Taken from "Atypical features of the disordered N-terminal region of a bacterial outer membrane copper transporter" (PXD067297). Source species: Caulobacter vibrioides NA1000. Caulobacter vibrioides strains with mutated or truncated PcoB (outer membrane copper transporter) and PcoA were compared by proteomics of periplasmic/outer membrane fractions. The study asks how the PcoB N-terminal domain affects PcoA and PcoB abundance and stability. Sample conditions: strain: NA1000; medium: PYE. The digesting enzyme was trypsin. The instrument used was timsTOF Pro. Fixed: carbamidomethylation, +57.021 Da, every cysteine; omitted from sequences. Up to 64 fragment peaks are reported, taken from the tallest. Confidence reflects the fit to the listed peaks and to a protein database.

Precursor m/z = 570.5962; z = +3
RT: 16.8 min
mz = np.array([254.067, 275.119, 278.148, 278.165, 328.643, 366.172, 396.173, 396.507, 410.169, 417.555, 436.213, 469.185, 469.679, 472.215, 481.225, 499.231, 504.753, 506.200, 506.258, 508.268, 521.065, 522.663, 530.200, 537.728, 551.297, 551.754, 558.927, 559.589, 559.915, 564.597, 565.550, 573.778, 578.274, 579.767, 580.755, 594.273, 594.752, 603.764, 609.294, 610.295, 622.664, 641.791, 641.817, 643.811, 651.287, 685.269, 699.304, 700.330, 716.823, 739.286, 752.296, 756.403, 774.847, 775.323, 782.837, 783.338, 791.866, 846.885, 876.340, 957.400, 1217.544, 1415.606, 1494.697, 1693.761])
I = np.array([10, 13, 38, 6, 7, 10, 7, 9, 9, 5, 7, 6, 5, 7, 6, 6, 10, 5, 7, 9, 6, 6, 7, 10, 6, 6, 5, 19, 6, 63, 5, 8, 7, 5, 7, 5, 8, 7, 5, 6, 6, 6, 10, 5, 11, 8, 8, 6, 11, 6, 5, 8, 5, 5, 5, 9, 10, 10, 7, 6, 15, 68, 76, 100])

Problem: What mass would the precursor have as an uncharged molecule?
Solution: 1708.767 Da = 3 × (m/z − 1.00728).

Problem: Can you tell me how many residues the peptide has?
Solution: 14 residues long.

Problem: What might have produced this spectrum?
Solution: QSPDHHHDHLIDMK, 98%

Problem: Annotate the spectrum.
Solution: y2 (278.148) | b4-H2O (410.169) | y7(2+) (436.213) | b8-NH3(2+) (469.185) | y8(2+) (504.753) | y4 (506.258) | p-H2O(3+) (564.597) | y10(2+) (641.817) | b6-NH3 (685.269) | b12(2+) (716.823) | int(PDHHHD) (739.286) | y6 (756.403) | y13-NH3(2+) (782.837) | y13-NH3(2+)+i (783.338) | b12-NH3 (1415.606) | y12 (1494.697)

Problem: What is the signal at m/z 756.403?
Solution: m/z 756.403 is due to y6, that is, the last 6 residues (HLIDMK), charge 1+.

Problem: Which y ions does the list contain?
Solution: y2, y4, y6, y7, y8, y10 and y12.

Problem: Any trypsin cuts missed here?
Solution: Count: 0.